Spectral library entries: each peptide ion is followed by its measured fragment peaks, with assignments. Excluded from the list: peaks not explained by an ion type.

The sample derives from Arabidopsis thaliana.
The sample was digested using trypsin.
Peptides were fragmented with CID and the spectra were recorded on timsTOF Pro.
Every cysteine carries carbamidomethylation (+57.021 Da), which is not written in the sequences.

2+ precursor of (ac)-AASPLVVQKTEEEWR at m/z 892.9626
351.172	2	b4-H2O
361.199	2	y2
369.180	2	b4
482.266	7	b5
490.248	1	y3
537.344	2	int PLVVQ
553.344	2	a6
581.335	4	b6
619.283	1	y4
680.408	1	b7
730.323	1	y5-H2O
748.343	1	y5
800.924	3	y13^2
836.450	4	y14^2
849.389	4	y6
977.469	3	y7
1105.535	7	y8
1204.610	3	y9
1303.684	3	y10
1513.821	9	y12
1784.939	100	precursor
How sure: secure, 99%

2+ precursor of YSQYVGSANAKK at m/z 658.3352
346.253	5	y3
361.155	3	b3-H2O
379.166	25	b3
391.206	3	int QYV
460.293	4	y4
478.238	4	int SQYV
514.235	10	a4
524.281	19	y10-H2O^2
524.789	14	y10-NH3^2
531.328	7	y5
533.301	5	y10^2
542.229	11	b4
649.838	4	precursor-NH3^2
675.387	100	y7
756.455	7	y8-H2O
757.431	4	y8-NH3
774.458	61	y8
937.523	32	y9
1152.623	25	y11
1315.683	56	precursor
How sure: secure, 99%

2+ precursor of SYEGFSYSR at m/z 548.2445
223.112	13	a2
245.130	4	y2-NH3
425.222	11	y3
437.174	4	b4
494.243	6	y4-H2O
512.251	19	y4
698.340	7	y6-H2O
716.348	76	y6
845.393	100	y7
1008.468	4	y8
How sure: secure, 99%